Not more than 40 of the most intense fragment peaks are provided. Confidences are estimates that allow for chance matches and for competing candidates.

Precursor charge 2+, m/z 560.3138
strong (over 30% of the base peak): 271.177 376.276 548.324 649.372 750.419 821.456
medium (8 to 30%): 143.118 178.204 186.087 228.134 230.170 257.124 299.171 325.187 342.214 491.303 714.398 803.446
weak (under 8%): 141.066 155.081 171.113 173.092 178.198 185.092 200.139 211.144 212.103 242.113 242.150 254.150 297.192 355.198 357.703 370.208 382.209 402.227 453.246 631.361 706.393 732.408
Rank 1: AGGLATTGDK(+229.16)
Confidence in the match: 99%
Other possibilities: nothing close
Calculated mass: 1118.6134 Da
Matched intensity: 85%
Bond coverage: 7 of 9
Precursor neutral mass: 1118.613 Da
Ions assigned: 376.276 y1; 491.303 y2; 548.324 y3; 649.372 y4; 750.419 y5; 821.456 y6; 186.087 b3; 299.171 b4; 370.208 b5; 631.361 y4-H2O; 732.408 y5-H2O; 803.446 y6-H2O; 402.227 y6-H2O^2; 453.246 b6-H2O; 271.177 a4; 342.214 a5; 143.118 internal GL-CO; 155.081 internal AT-H2O; 171.113 internal GL; 173.092 internal AT; 228.134 internal GGL; 242.150 internal GLA; 230.170 intact tag

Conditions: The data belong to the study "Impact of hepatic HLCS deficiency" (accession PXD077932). Source species: Mus musculus. Recorded for this sample: run type: fraction series; material: liver; genotype: Hlcs floxed; time: 24 h fasted; tmt mix: eGFP-injected control and iCre-injected Hlcs liver knockout; fraction: 6. Proteolysis: trypsin. Mass spectrometer Orbitrap Fusion Lumos, fragmentation HCD.